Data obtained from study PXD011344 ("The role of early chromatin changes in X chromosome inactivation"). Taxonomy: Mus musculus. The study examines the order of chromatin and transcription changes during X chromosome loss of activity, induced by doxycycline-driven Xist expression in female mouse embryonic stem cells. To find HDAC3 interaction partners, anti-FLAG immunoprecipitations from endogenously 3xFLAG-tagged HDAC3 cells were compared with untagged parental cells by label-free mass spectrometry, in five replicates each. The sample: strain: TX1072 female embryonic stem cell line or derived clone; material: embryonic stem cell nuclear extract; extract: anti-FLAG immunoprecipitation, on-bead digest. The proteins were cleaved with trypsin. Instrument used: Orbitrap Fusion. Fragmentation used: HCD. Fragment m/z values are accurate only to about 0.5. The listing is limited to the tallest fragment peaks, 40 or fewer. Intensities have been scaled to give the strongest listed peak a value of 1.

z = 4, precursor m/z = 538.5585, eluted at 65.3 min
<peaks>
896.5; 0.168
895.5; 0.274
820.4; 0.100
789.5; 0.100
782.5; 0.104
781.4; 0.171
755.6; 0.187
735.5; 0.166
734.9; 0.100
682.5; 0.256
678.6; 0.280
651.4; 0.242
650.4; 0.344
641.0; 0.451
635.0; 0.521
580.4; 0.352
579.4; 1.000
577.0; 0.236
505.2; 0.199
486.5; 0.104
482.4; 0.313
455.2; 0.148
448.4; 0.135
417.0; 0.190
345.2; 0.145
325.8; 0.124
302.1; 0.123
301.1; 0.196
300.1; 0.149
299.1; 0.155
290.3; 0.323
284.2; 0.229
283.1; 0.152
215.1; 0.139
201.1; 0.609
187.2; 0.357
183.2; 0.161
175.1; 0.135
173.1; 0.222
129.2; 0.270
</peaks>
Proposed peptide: LSTLVKFPLSGLNMAPHVAR
Estimated probability: 99%
Formula: C98H163N27O25S
Calculated mass: 2150.2034 Da
Precursor mass error: +0.7 ppm
Explained intensity: 57%
Backbone bonds with an ion: 11 of 19
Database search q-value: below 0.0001
Protein: Ubiquitin carboxyl-terminal hydrolase 43 (Usp43, Q8BUM9)
Neutral mass: 2150.205 Da
Identified fragments:
<peaks>
896.5; 0.168 <y8 isotope>
895.5; 0.274 <y8>
820.4; 0.100 <unassigned>
789.5; 0.100 <b7>
782.5; 0.104 <y7 isotope>
781.4; 0.171 <y7>
755.6; 0.187 <y14^2+>
735.5; 0.166 <unassigned>
734.9; 0.100 <unassigned>
682.5; 0.256 <unassigned>
678.6; 0.280 <unassigned>
651.4; 0.242 <unassigned>
650.4; 0.344 <y6>
641.0; 0.451 <unassigned>
635.0; 0.521 <unassigned>
580.4; 0.352 <y5 isotope>
579.4; 1.000 <y5>
577.0; 0.236 <y11^2+>
505.2; 0.199 <unassigned>
486.5; 0.104 <unassigned>
482.4; 0.313 <y4>
455.2; 0.148 <y13^3+>
448.4; 0.135 <y8^2+>
417.0; 0.190 <unassigned>
345.2; 0.145 <y3>
325.8; 0.124 <y6^2+>
302.1; 0.123 <unassigned>
301.1; 0.196 <unassigned>
300.1; 0.149 <unassigned>
299.1; 0.155 <unassigned>
290.3; 0.323 <y5^2+>
284.2; 0.229 <b3-18>
283.1; 0.152 <unassigned>
215.1; 0.139 <unassigned>
201.1; 0.609 <b2>
187.2; 0.357 <unassigned>
183.2; 0.161 <b2-18>
175.1; 0.135 <y1>
173.1; 0.222 <a2 or y3^2+>
129.2; 0.270 <unassigned>
</peaks>